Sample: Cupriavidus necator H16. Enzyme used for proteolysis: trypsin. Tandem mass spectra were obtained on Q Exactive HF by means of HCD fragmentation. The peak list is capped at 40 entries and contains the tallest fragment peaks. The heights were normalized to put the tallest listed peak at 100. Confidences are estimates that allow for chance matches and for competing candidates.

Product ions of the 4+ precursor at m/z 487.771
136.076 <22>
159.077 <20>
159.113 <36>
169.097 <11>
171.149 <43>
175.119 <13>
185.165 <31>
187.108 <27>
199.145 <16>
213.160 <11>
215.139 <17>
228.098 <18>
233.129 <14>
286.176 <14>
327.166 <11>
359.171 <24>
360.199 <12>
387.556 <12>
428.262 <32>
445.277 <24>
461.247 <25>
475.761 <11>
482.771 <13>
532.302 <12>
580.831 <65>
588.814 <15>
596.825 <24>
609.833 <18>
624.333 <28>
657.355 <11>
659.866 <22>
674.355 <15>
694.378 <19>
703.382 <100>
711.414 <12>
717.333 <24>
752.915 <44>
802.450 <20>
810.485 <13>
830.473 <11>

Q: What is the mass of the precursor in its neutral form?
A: Applying (m/z − 1.00728) × 4 yields 1947.055 Da.

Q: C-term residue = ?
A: Lysine (K).

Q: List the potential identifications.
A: {"ASSVVVSGTPLHRPN[+0.9840]GQIK": 0.98}

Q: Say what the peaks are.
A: b2 (159.077), internal-SV-CO (159.113), internal-SV-H2O (169.097), internal-VV-CO (171.149), internal-SV (187.108), internal-VV (199.145), b3-H2O (228.098), internal-SVV (286.176), b4-H2O (327.166), y10 3+ (387.556), y4 (445.277), y8 2+ (475.761), y9 2+ (532.302), y10 2+ (580.831), y6 (657.355), y12 2+ (659.866), y13-H2O 2+ (694.378), y13 2+ (703.382), y14 2+ (752.915), y15 2+ (802.450)

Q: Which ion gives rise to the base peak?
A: Identity of m/z 703.382: y13 2+ - the last 13 residues (SGTPLHRPNGQIK), charge 2+.

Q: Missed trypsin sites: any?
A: Count: 0.